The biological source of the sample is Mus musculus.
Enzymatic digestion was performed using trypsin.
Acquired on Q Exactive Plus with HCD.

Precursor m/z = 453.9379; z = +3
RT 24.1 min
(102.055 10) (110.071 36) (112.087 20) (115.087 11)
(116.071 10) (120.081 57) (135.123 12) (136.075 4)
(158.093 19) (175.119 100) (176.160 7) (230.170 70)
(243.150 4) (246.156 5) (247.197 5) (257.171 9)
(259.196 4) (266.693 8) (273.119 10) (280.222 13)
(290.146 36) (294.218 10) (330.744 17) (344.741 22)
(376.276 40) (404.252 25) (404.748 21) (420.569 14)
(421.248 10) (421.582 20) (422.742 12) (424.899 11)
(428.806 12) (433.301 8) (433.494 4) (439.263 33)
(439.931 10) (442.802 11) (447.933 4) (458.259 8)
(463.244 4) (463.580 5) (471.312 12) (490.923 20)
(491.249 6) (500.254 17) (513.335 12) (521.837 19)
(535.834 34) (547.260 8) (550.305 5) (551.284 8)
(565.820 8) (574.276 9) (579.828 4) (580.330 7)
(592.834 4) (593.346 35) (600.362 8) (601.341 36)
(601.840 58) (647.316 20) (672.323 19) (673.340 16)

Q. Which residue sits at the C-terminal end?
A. The residue is arginine (R).

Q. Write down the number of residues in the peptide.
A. Number of residues: 8.

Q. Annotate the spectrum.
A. 102.055 [immonium E]; 112.087 [immonium R-NH3]; 158.093 [y1-NH3]; 175.119 [y1]; 230.170 [cleaved tag]; 273.119 [y2-NH3]; 290.146 [y2]; 294.218 [b1²⁺]; 344.741 [b2²⁺]; 442.802 [b4²⁺]; 447.933 [precursor-H2O³⁺]; 471.312 [b5²⁺]; 535.834 [b6²⁺]; 593.346 [b7²⁺]

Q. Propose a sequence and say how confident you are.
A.
1. [+229.1629]-K[+229.1629]TPVGEDR (99%)

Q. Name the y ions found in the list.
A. y1 and y2.